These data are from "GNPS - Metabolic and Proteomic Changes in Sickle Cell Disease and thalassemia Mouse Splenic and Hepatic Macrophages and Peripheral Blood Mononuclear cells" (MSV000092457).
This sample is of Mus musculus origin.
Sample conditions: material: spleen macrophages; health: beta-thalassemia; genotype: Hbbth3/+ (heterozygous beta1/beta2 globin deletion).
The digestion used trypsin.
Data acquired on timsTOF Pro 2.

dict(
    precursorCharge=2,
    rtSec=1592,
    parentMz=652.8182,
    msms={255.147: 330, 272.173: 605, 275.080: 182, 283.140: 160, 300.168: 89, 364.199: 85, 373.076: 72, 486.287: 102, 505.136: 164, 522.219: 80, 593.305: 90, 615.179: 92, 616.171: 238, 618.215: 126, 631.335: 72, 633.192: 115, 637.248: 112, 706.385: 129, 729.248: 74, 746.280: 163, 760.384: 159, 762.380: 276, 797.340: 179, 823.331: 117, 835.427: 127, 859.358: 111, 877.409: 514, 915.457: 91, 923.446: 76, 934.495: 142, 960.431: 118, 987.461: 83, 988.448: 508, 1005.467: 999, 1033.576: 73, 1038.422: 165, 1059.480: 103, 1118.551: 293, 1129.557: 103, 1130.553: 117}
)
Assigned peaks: 762.380 y6; 877.409 y7 +D; 1005.467 y8 +Q; 1118.551 y9 +I; 300.168 b2 +WI; 987.461 y8-H2O; 988.448 y8-NH3; 272.173 a2; 275.080 internal C(cam)N; 505.136 internal DC(cam)ND
Sequences that fit:
- WIQDC(cam)NDLLK (90%)
Formula: C57H89N15O18S; Monoisotopic mass: 1303.6231 Da; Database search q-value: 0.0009; Source protein: Nesprin-1 (Syne1, Q6ZWR6); Protein's organism: Mus musculus